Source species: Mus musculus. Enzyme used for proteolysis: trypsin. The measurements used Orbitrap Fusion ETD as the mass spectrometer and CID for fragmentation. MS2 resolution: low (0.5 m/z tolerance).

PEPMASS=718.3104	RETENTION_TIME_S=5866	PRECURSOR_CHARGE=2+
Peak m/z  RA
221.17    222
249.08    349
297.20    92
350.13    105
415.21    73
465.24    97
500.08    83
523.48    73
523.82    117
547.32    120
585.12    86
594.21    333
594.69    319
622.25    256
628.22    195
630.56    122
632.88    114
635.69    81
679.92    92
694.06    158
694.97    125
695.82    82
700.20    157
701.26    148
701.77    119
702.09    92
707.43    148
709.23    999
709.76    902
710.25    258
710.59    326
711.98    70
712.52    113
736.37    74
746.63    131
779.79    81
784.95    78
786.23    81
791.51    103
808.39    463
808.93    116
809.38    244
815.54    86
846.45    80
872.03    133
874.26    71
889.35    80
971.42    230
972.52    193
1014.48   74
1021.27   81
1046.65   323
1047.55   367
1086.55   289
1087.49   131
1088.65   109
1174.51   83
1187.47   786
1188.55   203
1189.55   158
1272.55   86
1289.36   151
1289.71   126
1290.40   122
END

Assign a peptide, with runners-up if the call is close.
TFTDYNM[Oxidation]DWVK
Probability: 99%

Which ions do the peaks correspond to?
| m/z | ion |
|---|---|
| 547.32 | y4 |
| 808.39 | y6 |
| 971.42 | y7 |
| 1086.55 | y8 |
| 1187.47 | y9 |
| 594.21 | y9^2 |
| 249.08 | b2 |
| 350.13 | b3 |
| 465.24 | b4 |
| 628.22 | b5 |
| 889.35 | b7 |
| 1289.36 | b10 |
| 415.21 | y3-NH3 |
| 1272.55 | b10-NH3 |
| 221.17 | a2 |
| 709.23 | precursor-H2O^2 |
| 1087.49 | y8 isotope |
| 1188.55 | y9 isotope |

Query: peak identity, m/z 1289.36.
The signal at m/z 1289.36 is annotated b10: the first 10 residues (TFTDYNMDWV), charge 1+.